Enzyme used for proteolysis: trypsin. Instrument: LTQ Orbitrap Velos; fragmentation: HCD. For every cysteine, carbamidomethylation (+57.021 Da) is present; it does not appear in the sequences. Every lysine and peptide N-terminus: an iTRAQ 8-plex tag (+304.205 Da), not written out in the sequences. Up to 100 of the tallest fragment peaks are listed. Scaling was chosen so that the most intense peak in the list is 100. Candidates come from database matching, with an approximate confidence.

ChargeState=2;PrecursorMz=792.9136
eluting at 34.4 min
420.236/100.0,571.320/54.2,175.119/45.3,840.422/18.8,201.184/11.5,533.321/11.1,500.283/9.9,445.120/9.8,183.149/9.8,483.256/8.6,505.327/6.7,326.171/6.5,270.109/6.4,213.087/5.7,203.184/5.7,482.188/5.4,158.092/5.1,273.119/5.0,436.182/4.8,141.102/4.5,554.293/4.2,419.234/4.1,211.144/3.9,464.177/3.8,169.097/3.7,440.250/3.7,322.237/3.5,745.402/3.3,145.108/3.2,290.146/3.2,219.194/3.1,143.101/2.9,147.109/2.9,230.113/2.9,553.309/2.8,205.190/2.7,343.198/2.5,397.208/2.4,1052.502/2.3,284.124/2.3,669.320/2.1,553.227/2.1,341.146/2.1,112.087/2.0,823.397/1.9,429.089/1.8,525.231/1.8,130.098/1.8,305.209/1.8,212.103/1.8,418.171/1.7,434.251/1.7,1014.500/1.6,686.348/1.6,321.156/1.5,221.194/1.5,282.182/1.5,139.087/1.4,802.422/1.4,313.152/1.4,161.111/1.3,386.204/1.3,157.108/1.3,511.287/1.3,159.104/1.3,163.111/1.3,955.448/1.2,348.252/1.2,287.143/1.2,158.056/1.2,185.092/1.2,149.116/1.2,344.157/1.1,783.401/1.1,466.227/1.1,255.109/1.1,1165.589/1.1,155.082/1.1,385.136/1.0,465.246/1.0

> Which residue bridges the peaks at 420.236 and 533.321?
Measured gap 113.085 versus residue mass 113.084: a match to leucine or isoleucine (L/I).

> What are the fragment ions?
175.119 → y1 +R
290.146 → y2 +D
500.283 → y4 +PI
571.320 → y5 +A
686.348 → y6 +D
783.401 → y7 +P
840.422 → y8 +G
955.448 → y9 +D
1052.502 → y10 +P
1165.589 → y11 +L
420.236 → b1 +D
533.321 → b2 +L
745.402 → b4 +PD
802.422 → b5 +G
1014.500 → b7 +PD
157.108 → y1-H2O
158.092 → y1-NH3
273.119 → y2-NH3
386.204 → y3-NH3
483.256 → y4-NH3
553.309 → y5-H2O
554.293 → y5-NH3
669.320 → y6-NH3
823.397 → y8-NH3
505.327 → a2
141.102 → internal AP-CO
155.082 → internal GP
169.097 → internal AP
183.149 → internal LP-CO
185.092 → internal PD-CO
211.144 → internal LP
213.087 → internal PD
270.109 → internal PDG
282.182 → internal API
284.124 → internal PDA
326.171 → internal LPD
341.146 → internal GPDA
385.136 → internal DGPD
397.208 → internal DAPI
482.188 → internal PDGPD
553.227 → internal PDGPDA
112.087 → immonium R-NH3
305.209 → intact tag

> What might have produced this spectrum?
1. DLPDGPDAPIDR (prob. 99%)